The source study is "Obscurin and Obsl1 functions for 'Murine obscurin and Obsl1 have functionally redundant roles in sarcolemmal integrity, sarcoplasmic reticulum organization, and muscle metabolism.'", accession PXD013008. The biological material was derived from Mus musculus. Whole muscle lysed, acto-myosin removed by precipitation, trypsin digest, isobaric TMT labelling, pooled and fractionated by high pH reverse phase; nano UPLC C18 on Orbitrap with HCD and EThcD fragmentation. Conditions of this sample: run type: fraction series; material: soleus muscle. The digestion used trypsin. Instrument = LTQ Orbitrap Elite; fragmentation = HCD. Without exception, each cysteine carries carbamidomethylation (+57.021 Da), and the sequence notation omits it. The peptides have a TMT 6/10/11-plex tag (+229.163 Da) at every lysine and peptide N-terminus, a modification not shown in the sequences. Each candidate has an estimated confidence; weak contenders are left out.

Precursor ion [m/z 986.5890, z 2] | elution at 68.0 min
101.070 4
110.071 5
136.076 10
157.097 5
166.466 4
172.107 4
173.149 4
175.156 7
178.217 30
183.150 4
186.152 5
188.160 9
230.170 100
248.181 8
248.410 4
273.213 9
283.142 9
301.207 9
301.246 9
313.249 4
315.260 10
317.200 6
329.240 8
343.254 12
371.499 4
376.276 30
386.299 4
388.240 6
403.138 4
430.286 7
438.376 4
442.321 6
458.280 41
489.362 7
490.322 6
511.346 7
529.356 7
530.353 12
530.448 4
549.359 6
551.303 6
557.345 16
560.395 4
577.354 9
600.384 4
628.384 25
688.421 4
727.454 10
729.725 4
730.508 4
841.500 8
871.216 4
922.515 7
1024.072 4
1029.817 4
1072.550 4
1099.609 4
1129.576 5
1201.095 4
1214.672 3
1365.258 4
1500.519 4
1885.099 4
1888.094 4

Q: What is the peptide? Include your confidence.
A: IDVAVNCAGIAVAIK - high

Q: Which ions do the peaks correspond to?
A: [(376.276, "y1+"), (489.362, "y2+"), (560.395, "y3+"), (730.508, "y5+"), (343.254, "b1+"), (458.280, "b2+"), (557.345, "b3+"), (628.384, "b4+"), (727.454, "b5+"), (841.500, "b6+"), (1072.550, "b8+"), (1129.576, "b9+"), (315.260, "a1+"), (430.286, "a2+"), (529.356, "a3+"), (403.138, "int NCAG"), (230.170, "whole tag")]